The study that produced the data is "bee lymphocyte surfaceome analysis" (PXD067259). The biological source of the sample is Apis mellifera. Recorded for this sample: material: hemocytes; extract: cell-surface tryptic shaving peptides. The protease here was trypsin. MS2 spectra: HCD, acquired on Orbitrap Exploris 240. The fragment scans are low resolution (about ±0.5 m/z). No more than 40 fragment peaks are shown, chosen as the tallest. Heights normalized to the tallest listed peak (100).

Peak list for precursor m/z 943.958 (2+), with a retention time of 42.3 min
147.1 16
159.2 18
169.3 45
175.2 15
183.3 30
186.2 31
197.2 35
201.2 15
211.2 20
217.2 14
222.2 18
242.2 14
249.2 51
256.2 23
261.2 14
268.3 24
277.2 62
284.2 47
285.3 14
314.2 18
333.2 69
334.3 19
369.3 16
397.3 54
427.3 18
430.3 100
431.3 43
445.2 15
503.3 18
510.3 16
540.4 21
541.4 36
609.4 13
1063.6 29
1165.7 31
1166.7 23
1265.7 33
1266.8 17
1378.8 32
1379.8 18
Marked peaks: y1 +K (147.1), y2 +W (333.2), y3 +P (430.3), y9 (1165.7), b2 +FE (277.2), b5 +FGQ (609.4), y4-H2O (540.4), y4-NH3 (541.4), a2 (249.2), imm(W) (159.2)
Peptide call: FEFGQISQQTYQPWK
Est. probability: 0.99
Formula: C89H123N21O25 | Cleavages seen: 6 of 14 | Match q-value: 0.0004